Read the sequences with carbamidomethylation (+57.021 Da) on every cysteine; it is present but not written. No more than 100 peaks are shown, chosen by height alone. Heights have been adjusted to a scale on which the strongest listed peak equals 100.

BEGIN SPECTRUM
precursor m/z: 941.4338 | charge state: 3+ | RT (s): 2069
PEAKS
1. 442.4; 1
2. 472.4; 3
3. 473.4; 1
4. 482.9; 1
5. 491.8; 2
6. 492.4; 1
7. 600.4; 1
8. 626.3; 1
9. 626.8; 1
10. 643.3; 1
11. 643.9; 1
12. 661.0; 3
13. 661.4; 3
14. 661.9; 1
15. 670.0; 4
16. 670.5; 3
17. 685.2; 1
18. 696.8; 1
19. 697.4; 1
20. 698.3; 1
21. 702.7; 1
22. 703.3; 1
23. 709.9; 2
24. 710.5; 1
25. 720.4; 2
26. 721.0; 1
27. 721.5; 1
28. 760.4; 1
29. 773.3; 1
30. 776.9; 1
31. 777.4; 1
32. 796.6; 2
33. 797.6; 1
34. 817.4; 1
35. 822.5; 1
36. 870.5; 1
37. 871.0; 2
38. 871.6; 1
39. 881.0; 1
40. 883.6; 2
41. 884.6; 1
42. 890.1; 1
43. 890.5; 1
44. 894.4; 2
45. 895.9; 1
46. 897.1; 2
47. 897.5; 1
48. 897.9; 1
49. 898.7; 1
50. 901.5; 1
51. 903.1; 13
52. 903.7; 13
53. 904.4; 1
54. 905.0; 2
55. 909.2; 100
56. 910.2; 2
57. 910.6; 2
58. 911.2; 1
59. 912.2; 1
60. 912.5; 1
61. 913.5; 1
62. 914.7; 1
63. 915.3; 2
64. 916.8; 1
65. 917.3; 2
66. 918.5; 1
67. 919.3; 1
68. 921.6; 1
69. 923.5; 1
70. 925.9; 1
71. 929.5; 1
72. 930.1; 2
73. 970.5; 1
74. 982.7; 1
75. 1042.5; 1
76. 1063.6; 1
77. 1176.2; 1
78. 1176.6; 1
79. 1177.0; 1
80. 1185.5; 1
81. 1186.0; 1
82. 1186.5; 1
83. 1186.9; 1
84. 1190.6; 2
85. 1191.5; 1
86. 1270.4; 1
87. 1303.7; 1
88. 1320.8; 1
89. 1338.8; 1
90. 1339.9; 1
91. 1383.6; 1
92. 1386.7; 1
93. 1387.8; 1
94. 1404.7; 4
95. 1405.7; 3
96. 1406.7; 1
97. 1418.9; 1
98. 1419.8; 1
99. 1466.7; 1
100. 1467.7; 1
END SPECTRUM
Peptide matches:
1. DNEEREQSSDLTPS(ph)GDVSPVKPLSR (prob. 25%)
2. DNEEREQSSDLT(ph)PSGDVSPVKPLSR (prob. 25%)
3. DNEEREQSS(ph)DLTPSGDVSPVKPLSR (prob. 15%)
4. DNEEREQS(ph)SDLTPSGDVSPVKPLSR (prob. 15%)
Positional isomers that this scan does not fully resolve.
Protein match: Microprocessor complex subunit DGCR8 (DGCR8, Q8WYQ5)
Residues: 360-384
Species: Homo sapiens
Labelled peaks, taking the likeliest candidate:
y_4 472.4
y_12^2 661.4
y_13^2 709.9
y_24^3 903.1
b_12 1404.7
y_13-98^2 661.0
parent-98^3 909.2
y_4+i 473.4
b_12+i 1405.7

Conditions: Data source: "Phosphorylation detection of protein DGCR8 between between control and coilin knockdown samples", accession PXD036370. Derived from Homo sapiens. The study identifies and quantifies phosphorylated peptides of the protein DGCR8 in control cells and in cells with coilin knocked down. DGCR8 was isolated as a band on an SDS-PAGE gel, digested in the gel and analysed by LC-MS/MS. There is one run per condition. Sample conditions: material: DGCR8 protein gel band; genotype: coilin knockdown; extract: in-gel tryptic digest. The peptides result from digestion with trypsin. Run on Orbitrap Fusion, fragmented with CID. Fragments were measured at unit resolution, so match them within 0.5 m/z.